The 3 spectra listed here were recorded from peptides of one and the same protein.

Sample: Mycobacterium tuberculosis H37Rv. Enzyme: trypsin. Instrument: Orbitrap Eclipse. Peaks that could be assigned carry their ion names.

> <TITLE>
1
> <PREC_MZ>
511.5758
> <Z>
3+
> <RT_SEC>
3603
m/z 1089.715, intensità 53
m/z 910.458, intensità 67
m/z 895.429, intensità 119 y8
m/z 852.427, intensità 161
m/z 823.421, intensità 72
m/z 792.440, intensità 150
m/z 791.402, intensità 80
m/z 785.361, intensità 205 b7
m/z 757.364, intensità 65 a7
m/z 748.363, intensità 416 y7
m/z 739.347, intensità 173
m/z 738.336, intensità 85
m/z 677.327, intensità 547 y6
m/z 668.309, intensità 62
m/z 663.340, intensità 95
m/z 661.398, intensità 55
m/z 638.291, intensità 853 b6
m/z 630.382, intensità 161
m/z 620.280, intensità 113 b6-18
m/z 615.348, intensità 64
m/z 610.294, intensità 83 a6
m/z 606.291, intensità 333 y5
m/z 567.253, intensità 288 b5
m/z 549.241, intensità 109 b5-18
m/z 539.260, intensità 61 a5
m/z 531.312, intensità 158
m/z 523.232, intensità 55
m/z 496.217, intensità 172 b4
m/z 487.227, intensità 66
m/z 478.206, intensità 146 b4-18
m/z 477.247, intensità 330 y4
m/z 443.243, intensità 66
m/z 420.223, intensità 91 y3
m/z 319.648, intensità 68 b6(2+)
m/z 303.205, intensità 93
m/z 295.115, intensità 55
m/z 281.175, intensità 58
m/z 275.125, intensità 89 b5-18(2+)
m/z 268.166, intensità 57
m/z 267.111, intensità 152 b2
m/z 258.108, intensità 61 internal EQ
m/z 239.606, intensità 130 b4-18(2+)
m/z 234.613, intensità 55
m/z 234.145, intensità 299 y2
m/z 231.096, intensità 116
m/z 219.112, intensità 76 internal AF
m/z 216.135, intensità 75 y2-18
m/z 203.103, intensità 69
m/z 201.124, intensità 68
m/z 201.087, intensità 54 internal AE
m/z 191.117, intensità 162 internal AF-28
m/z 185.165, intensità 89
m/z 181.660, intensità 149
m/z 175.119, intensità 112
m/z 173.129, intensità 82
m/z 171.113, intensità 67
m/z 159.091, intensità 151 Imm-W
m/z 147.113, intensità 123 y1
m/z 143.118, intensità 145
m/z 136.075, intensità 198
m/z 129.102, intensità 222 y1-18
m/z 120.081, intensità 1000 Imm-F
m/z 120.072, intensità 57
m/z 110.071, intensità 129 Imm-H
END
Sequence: HEQTAAFAAEGWSK
Confidence: near certain, 99%

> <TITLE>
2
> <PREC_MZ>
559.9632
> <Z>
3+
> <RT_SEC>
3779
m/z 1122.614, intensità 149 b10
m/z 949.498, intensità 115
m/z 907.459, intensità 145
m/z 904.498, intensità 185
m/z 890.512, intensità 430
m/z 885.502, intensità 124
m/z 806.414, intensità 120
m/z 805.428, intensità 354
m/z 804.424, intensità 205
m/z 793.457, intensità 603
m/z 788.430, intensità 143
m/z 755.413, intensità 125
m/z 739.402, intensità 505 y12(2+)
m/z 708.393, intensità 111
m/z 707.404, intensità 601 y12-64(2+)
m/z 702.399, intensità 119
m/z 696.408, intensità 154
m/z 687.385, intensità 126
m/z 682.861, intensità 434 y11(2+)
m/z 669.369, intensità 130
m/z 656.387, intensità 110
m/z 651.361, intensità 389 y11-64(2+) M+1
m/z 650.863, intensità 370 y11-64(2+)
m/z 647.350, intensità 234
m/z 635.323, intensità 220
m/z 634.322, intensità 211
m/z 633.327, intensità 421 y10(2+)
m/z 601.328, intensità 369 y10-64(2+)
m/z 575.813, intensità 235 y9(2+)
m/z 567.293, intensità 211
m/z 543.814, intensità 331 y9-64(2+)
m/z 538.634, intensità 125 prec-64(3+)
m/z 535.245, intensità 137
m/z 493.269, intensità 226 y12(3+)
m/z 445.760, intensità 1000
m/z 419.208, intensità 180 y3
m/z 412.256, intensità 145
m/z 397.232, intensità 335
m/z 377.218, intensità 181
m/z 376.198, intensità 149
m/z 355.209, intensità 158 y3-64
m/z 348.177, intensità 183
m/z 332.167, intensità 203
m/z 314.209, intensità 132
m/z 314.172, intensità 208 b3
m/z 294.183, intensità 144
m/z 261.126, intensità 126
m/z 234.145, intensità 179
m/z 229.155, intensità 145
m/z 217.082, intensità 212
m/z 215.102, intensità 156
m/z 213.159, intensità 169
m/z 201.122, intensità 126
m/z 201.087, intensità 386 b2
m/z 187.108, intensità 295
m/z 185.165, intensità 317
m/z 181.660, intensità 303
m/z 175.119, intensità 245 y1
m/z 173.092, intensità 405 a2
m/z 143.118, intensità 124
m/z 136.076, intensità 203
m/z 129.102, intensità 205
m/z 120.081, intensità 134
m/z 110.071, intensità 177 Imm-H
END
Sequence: AELVDDRIPLHPM(+15.99)R
Confidence: near certain, 99%

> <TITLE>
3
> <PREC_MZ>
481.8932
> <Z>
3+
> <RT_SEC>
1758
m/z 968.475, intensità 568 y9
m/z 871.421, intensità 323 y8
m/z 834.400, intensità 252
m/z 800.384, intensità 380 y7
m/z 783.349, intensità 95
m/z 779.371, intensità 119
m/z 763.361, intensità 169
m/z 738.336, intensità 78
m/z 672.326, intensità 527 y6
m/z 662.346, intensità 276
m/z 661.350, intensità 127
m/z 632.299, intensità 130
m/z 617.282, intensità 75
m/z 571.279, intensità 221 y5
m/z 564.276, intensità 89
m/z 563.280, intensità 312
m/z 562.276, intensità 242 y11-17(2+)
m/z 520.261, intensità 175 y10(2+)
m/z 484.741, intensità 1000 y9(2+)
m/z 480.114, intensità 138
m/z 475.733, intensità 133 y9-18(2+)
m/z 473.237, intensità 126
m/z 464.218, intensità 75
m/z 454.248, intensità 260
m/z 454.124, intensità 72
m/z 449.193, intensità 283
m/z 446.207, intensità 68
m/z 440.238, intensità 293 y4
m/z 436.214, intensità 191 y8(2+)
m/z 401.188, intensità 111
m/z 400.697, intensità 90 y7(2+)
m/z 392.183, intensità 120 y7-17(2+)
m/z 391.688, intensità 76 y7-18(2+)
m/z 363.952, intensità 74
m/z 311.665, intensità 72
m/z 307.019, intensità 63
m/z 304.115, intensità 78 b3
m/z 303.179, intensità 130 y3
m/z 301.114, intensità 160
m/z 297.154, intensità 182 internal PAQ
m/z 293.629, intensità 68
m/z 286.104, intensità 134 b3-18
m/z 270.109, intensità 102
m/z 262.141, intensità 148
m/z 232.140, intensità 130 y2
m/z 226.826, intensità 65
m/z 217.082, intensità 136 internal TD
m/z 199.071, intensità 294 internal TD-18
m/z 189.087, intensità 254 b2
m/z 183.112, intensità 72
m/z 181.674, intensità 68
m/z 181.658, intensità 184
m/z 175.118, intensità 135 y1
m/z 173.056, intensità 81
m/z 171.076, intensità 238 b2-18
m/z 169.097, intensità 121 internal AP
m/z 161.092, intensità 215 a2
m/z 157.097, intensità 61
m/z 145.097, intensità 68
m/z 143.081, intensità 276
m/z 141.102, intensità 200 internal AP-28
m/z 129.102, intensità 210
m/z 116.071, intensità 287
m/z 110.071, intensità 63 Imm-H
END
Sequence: STDTAPAQTMHAGR
Confidence: near certain, 99%

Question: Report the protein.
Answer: Acetolactate synthase large subunit IlvG (ilvG, P9WG39).

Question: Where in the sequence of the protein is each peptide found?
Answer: STDTAPAQTMHAGR (2-15), HEQTAAFAAEGWSK (56-69), AELVDDRIPLHPMR (354-367).

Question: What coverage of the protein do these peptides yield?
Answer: 42/547 residues (8%).